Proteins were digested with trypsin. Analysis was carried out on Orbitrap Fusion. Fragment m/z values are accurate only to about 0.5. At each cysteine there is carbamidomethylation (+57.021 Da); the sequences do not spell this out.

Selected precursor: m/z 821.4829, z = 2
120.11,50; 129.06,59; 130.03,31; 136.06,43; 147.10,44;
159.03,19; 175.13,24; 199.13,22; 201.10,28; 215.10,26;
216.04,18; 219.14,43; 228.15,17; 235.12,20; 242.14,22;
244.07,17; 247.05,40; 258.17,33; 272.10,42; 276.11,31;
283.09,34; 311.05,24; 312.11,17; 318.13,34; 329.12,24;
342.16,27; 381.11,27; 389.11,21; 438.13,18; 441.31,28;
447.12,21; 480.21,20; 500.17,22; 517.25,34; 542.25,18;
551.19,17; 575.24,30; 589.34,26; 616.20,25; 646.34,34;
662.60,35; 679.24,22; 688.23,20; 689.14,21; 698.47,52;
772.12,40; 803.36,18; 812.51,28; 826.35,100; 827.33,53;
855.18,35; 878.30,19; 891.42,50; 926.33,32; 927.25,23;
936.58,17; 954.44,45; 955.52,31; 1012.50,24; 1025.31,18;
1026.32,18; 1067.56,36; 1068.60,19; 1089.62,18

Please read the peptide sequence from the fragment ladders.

The neutral mass is 1640.951 Da for the 2+ precursor at m/z 821.4829.

In the y series, reading runs from the C-terminus and begins at water plus a proton (19.018):
y1 147.10: +128.08 = K/Q
y2 276.11: +129.01 = E
y3 389.11: +113.00 = L/I
y4 517.25: +128.14 = K/Q
y5 616.20: +98.95 = V
y7 826.35: +210.15 = a gap that could be L/I + P
y8 954.44: +128.09 = K/Q
y9 1067.56: +113.12 = L/I
Whole peptide (MH+) minus the last y ion: 574.40 = a gap that this step does not resolve

The b series is read from the N-terminus and starts from a proton (1.007):
b2 247.05: +246.04 = a gap that could be D + M, or F + V, or M(+15.99) + V
b3 318.13: +71.08 = A
b4 447.12: +128.99 = E
b5 575.24: +128.12 = K/Q
b6 688.23: +112.99 = L/I

These singly charged ions give only part of the sequence: <246.04>AE(K/Q)L(K/Q)<210.15>V(K/Q)LE(K/Q). L = Leu or Ile.

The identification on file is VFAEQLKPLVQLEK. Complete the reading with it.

VF weighs 246.137, for the gap of 246.04.
PL weighs 210.137, for the gap of 210.15.
Calculated mass 1640.950 Da; observed 1640.951 Da.

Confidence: secure
Fragment ions: 826.35 [y7+], 129.06 [y1-H2O+], 827.33 [y7+ 13C], 698.47 [y12++], 120.11 [Imm-F], 954.44 [y8+], 147.10 [y1+], 219.14 [a2+], 247.05 [b2+], 772.12 [y13++], 1067.56 [y9+], 517.25 [y4+], 318.13 [b3+], 276.11 [y2+], 955.52 [y8+ 13C], 575.24 [b5+], 812.51 [precursor-H2O++], 616.20 [y5+], 500.17 [y4-NH3+], 447.12 [b4+], 389.11 [y3+], 688.23 [b6+], 1068.60 [y9+ 13C]